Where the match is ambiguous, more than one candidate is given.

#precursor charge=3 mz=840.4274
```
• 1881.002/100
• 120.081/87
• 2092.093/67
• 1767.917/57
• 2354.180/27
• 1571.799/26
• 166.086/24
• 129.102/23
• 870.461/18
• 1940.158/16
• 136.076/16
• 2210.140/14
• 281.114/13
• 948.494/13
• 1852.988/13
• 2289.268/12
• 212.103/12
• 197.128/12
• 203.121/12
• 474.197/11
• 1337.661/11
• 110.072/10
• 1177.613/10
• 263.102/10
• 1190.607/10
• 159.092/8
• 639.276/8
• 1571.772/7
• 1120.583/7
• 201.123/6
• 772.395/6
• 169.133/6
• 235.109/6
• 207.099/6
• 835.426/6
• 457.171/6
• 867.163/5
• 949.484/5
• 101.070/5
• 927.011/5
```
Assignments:
y1 +F	166.09
y2 +D	281.11
y5 +PNF	639.28
b7	948.49
b9 +LE	1190.61
b12 +FPH	1571.80
b14 +PV	1767.92
b15 +L	1881.00
b17 +PN	2092.09
b19 +FD	2354.18
b19 2+	1177.61
y2-H2O	263.10
PV-CO internal	169.13
PV internal	197.13
PN internal	212.10
PNFD internal	474.20
Imm-H	110.07
Imm-F	120.08
Imm-Y	136.08
Imm-W	159.09
Match: LIRTYWDLEFPHPVLPNFDF
Probability: 90%
Modifications: none
Monoisotopic mass: 2518.2685 Da
Precursor error: -3.2 ppm
Intensity explained: 73%
From protein: UDP-glucuronosyltransferase (Ugt2b34, Q8K154)
Residues: 260-279
Protein's organism: Mus musculus
Measured neutral mass: 2518.260 Da
Order not shown by the fragments: L1-D7, L8-E9, F10-H12, P13-V14, P16-N17

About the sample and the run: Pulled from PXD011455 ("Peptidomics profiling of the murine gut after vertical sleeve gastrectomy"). Source species: Mus musculus. Was there a digestion step? No, the peptides were measured without protease treatment. Instrument used: Q Exactive.